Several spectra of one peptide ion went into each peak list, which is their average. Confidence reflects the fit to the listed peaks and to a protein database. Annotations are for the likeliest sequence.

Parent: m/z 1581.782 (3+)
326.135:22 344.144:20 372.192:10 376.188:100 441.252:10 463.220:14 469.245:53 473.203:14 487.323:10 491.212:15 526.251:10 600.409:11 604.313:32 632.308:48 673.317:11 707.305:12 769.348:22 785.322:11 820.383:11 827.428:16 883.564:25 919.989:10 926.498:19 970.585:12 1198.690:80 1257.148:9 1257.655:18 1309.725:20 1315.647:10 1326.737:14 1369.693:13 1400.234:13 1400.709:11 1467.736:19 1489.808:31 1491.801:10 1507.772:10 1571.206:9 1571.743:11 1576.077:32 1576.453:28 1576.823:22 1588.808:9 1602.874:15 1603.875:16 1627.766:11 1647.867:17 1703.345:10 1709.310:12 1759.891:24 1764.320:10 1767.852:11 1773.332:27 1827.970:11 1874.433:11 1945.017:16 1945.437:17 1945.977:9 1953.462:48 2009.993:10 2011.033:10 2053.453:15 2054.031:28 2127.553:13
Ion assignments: 326.135 -> b3-H2O, 344.144 -> b3, 463.220 -> a4, 473.203 -> b4-H2O, 487.323 -> y4, 491.212 -> b4, 600.409 -> y5, 707.305 -> b6-H2O, 820.383 -> b7-H2O, 883.564 -> y8, 970.585 -> y9, 1198.690 -> y11, 1257.655 -> y22^2, 1309.725 -> y12-NH3, 1326.737 -> y12, 1400.234 -> y25^2, 1489.808 -> y13, 1571.206 -> b28^2, 1576.077 -> precursor-NH3^3, 1588.808 -> y28^2, 1602.874 -> y14, 1603.875 -> y14+i, 1627.766 -> b29^2, 1703.345 -> y30^2, 1709.310 -> b30^2, 1759.891 -> y31^2, 1764.320 -> b31-H2O^2, 1773.332 -> b31^2, 1874.433 -> y33^2, 1953.462 -> y35^2, 2009.993 -> y36^2, 2054.031 -> y18-NH3
Likeliest peptide: EVDFFSIGTNDLTQYTLAVDRGN(deam)DMISHLYQPMSPSVLNLIK
Probability correct: 90%
Other candidates: none close
PTMs: deamidation on N23
Chemical formula: C211H328N52O68S2
Bonds covered: 18 of 41

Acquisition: organism=Escherichia coli. Acquired with HCD fragmentation.